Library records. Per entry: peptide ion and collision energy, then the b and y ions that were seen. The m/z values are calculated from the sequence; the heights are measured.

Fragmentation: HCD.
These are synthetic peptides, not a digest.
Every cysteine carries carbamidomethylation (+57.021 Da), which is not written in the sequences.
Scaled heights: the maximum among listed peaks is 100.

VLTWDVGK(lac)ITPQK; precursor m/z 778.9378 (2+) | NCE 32
m/z = 147.113, rel_int = 15, annotation = y1
m/z = 213.160, rel_int = 75, annotation = b2
m/z = 275.171, rel_int = 11, annotation = y2
m/z = 314.207, rel_int = 40, annotation = b3
m/z = 372.224, rel_int = 100, annotation = y3
m/z = 473.272, rel_int = 53, annotation = y4
m/z = 486.263, rel_int = 12, annotation = b8^2
m/z = 586.356, rel_int = 15, annotation = y5
m/z = 615.314, rel_int = 8, annotation = b5
m/z = 622.338, rel_int = 1, annotation = y10^2
m/z = 641.856, rel_int = 1, annotation = b11^2
m/z = 705.885, rel_int = 1, annotation = b12^2
m/z = 714.382, rel_int = 8, annotation = b6
m/z = 729.404, rel_int = 15, annotation = y12^2
m/z = 771.404, rel_int = 2, annotation = b7
m/z = 786.472, rel_int = 5, annotation = y6
m/z = 843.493, rel_int = 50, annotation = y7
m/z = 942.562, rel_int = 19, annotation = y8
m/z = 1057.589, rel_int = 34, annotation = y9
m/z = 1084.604, rel_int = 1, annotation = b9
m/z = 1243.668, rel_int = 14, annotation = y10
m/z = 1344.716, rel_int = 18, annotation = y11

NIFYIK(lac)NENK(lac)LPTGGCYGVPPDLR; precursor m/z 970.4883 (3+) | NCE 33
m/z = 175.119, rel_int = 81, annotation = y1
m/z = 228.134, rel_int = 32, annotation = b2
m/z = 288.203, rel_int = 69, annotation = y2
m/z = 299.171, rel_int = 24, annotation = y5^2
m/z = 375.203, rel_int = 23, annotation = b3
m/z = 597.336, rel_int = 100, annotation = y5
m/z = 1408.711, rel_int = 21, annotation = b10

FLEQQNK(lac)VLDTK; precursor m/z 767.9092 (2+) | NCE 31
m/z = 147.113, rel_int = 54, annotation = y1
m/z = 248.160, rel_int = 100, annotation = y2
m/z = 261.160, rel_int = 59, annotation = b2
m/z = 363.187, rel_int = 36, annotation = y3
m/z = 390.202, rel_int = 58, annotation = b3
m/z = 476.271, rel_int = 81, annotation = y4
m/z = 480.743, rel_int = 27, annotation = b7^2
m/z = 575.340, rel_int = 75, annotation = y5
m/z = 646.320, rel_int = 9, annotation = b5
m/z = 889.499, rel_int = 12, annotation = y7
m/z = 960.479, rel_int = 42, annotation = b7
m/z = 1017.557, rel_int = 27, annotation = y8
m/z = 1274.659, rel_int = 79, annotation = y10

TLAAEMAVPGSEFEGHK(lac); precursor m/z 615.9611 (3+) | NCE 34
m/z = 110.071, rel_int = 2, annotation = y1^2
m/z = 215.139, rel_int = 2, annotation = b2
m/z = 219.134, rel_int = 6, annotation = y1
m/z = 286.176, rel_int = 100, annotation = b3
m/z = 357.213, rel_int = 11, annotation = b4
m/z = 453.204, rel_int = 1, annotation = y7^2
m/z = 486.256, rel_int = 6, annotation = b5
m/z = 617.296, rel_int = 63, annotation = b6
m/z = 688.333, rel_int = 9, annotation = b7
m/z = 818.368, rel_int = 2, annotation = y6

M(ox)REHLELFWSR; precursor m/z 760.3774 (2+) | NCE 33
m/z = 175.119, rel_int = 100, annotation = y1
m/z = 262.151, rel_int = 13, annotation = y2
m/z = 304.144, rel_int = 5, annotation = b2
m/z = 448.230, rel_int = 12, annotation = y3
m/z = 463.232, rel_int = 13, annotation = b7^2
m/z = 595.299, rel_int = 8, annotation = y4
m/z = 686.860, rel_int = 19, annotation = y10^2
m/z = 708.383, rel_int = 33, annotation = y5
m/z = 812.372, rel_int = 10, annotation = b6
m/z = 837.425, rel_int = 16, annotation = y6
m/z = 950.509, rel_int = 24, annotation = y7
m/z = 1072.524, rel_int = 9, annotation = b8
m/z = 1087.568, rel_int = 25, annotation = y8
m/z = 1216.611, rel_int = 32, annotation = y9